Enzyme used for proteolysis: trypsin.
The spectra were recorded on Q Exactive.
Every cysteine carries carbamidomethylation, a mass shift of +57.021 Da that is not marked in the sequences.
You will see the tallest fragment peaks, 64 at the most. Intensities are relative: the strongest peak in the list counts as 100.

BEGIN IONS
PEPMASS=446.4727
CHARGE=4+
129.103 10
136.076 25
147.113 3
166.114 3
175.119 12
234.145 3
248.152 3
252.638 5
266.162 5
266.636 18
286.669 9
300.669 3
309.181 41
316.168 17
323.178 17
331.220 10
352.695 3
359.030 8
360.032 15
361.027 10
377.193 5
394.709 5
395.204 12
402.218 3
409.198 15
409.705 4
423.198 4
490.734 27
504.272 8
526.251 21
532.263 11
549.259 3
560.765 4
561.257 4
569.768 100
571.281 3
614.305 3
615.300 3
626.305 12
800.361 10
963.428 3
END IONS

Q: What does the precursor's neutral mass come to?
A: It comes to 1781.862 Da, via (m/z − 1.00728) × 4.

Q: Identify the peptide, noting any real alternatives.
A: HKEHISAYGEGNERR [0.99]

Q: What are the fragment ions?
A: 136.076 Y immonium, 166.114 y_2^2+, 175.119 y_1, 248.152 b_2-H2O, 266.162 b_2, 266.636 b_4^2+, 316.168 y_5^2+, 323.178 b_5^2+, 331.220 y_2, 377.193 b_3-H2O, 395.204 b_3, 402.218 b_7^2+, 409.198 y_7^2+, 490.734 y_8^2+, 504.272 a_4, 526.251 y_9^2+, 532.263 b_4, 560.765 y_10-H2O^2+, 561.257 y_10-NH3^2+, 569.768 y_10^2+, 614.305 y_5-NH3, 626.305 y_11^2+, 800.361 y_7-NH3, 963.428 y_8-NH3